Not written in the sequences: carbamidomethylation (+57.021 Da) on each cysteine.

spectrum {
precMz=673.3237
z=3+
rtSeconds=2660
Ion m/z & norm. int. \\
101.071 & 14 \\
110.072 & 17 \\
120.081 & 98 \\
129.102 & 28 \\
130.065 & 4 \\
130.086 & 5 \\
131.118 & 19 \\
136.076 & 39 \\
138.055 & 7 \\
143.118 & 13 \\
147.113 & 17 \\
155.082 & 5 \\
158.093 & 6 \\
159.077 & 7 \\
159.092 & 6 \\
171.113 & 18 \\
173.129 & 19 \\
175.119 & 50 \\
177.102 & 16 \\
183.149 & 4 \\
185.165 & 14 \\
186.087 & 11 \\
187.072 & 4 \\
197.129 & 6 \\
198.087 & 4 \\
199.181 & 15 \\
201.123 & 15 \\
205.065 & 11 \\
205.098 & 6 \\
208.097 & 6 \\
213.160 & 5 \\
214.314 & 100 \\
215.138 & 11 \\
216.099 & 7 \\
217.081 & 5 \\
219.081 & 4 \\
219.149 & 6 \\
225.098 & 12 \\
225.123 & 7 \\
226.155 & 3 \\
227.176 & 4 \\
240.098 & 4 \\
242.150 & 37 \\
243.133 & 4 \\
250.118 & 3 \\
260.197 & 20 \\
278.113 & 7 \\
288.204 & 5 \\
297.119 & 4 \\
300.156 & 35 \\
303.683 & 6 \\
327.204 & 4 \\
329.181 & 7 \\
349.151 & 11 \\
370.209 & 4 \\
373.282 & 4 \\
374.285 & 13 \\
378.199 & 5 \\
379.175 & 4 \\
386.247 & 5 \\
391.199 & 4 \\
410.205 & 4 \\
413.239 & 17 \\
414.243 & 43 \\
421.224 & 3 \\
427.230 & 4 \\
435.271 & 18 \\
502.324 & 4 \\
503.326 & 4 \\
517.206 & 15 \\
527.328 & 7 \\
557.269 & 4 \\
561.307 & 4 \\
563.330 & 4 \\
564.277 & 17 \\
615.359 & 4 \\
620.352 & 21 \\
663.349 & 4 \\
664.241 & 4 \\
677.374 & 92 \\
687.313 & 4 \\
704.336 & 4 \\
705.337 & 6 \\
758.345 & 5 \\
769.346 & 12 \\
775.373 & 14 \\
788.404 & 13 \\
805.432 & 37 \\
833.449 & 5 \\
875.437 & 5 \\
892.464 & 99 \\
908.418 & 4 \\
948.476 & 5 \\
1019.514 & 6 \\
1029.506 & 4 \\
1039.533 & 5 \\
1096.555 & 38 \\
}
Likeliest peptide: LQQGYNAM(+15.99)GFSQGGQFLR
Match probability: 99%
Other candidates: n/a
Formula: C88H132N26O27S; Monoisotopic mass: 2016.9476 Da; Matched intensity: 52%; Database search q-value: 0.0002; Protein: Palmitoyl-protein thioesterase 1 (PPT1, P50897); Residues: 105-122; Taxon: Homo sapiens; Measured neutral mass: 2016.949 Da; Residues the ladder does not order: L1-Q2, Y5-N6
Fragment assignments: y8 892.464 | immonium F 120.081 | y6 677.374 | y1 175.119 | immonium Y 136.076 | y10 1096.555 | b2 242.150 | y7 805.432 | y5 620.352 | y3 435.271 | internal GF-CO 177.102 | immonium Q 101.071 | b7 775.373 | y7-NH3 788.404 | internal QGY 349.151 | internal M(+15.99)G 205.065 | internal QG 186.087 | b2-NH3 225.123 | internal SQ 216.099 | internal YN 278.113 | internal GF 205.098 | y1-NH3 158.093 | y2 288.204 | y8-NH3 875.437 | y9 1039.533 | b7-NH3 758.345 | b6 704.336 | y4 563.330 | b3 370.209 | internal AM(+15.99) 219.081 | b4 427.230 | internal SQ-H2O 198.087 | b6-NH3 687.313 | b4-NH3 410.205 | internal YN-CO 250.118

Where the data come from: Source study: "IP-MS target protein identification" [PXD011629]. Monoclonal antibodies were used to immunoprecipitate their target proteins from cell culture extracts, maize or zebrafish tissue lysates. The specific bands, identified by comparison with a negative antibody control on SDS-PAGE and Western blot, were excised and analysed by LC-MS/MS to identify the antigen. Experimental condition: material: SDS-PAGE gel band of immunoprecipitate; treatment: immunoprecipitation with monoclonal antibody; extract: antibody pull-down, in-gel digest. Peptides were produced with trypsin as the protease. For these spectra the fragmentation method was HCD.